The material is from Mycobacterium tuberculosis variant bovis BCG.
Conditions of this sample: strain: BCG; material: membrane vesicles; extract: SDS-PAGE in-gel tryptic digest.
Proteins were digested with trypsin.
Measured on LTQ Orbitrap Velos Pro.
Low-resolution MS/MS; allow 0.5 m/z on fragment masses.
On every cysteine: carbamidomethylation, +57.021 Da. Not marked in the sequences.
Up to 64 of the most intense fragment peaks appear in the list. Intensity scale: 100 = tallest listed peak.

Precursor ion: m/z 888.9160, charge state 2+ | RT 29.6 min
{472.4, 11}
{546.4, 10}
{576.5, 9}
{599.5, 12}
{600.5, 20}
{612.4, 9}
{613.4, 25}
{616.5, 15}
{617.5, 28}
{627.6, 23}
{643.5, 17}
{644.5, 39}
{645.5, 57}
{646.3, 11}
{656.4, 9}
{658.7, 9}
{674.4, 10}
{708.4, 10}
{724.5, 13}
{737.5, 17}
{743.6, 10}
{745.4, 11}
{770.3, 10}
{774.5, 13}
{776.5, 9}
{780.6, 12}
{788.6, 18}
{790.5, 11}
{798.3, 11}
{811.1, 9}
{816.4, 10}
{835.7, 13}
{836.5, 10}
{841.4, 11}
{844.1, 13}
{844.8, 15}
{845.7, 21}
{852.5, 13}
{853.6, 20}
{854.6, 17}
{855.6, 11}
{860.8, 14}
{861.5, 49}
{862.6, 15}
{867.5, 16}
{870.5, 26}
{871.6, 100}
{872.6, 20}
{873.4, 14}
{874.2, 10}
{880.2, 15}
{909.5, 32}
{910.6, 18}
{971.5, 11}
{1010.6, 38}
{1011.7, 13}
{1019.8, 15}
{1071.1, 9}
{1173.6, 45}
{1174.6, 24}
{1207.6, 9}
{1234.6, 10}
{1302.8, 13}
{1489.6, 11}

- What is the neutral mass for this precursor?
  It is 1775.817 Da, since (m/z − 1.00728) × 2 gives that value.

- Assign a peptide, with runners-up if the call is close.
  SNSWEYTGDGHALALR
Confidence in the match: secure

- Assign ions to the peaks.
    472.4 y4
  644.5 b12-H2O++
  737.5 y7
  788.6 y14++
  845.7 y15++
  852.5 y8
  880.2 precursor-H2O++
  909.5 y9
  910.6 y9 13C
  1010.6 y10
  1011.7 y10 13C
  1173.6 y11
  1174.6 y11 13C
  1234.6 b11
  1302.8 y12
  1489.6 b14

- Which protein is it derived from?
  Succinate dehydrogenase flavoprotein subunit (CAB90_00283, A0A2I7W3C4), residues 220 to 235; number of other genes with the same peptide: 3.

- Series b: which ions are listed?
  b11 and b14.